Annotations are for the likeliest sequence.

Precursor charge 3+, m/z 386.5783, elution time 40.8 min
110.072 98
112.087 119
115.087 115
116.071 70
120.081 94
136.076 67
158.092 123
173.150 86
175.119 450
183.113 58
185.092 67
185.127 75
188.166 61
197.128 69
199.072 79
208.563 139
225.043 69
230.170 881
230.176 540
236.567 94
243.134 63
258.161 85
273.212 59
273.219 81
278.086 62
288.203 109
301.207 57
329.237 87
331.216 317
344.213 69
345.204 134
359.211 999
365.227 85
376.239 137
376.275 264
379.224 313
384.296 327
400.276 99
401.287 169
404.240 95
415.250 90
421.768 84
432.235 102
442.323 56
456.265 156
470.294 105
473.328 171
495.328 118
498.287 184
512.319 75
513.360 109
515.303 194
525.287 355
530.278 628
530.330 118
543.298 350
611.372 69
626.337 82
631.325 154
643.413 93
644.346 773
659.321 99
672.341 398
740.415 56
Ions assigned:
m/z 175.12: y1
m/z 288.20: y2
m/z 401.29: y3
m/z 530.33: y4
m/z 643.41: y5
m/z 359.21: b1
m/z 258.16: b2++
m/z 379.22: b4++
m/z 158.09: y1-NH3
m/z 512.32: y4-H2O
m/z 498.29: b2-NH3
m/z 611.37: b3-NH3
m/z 740.42: b4-NH3
m/z 331.22: a1
m/z 112.09: imm(R-NH3)
m/z 230.17: intact tag
Hits:
- [TMT6plex]-ERLELLR [moderate]
- [TMT6plex]-REIELLR [very low]
The fragments do not clearly separate these candidates.
Measured neutral mass: 1156.713 Da

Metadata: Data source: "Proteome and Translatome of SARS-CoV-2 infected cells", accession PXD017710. Material from Homo sapiens was analysed. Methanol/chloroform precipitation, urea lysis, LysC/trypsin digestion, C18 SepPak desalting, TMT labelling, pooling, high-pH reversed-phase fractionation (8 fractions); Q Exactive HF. The sample: run type: fraction series; material: cells; fraction: 3. Cleaved with trypsin. Setup: Q Exactive HF, HCD.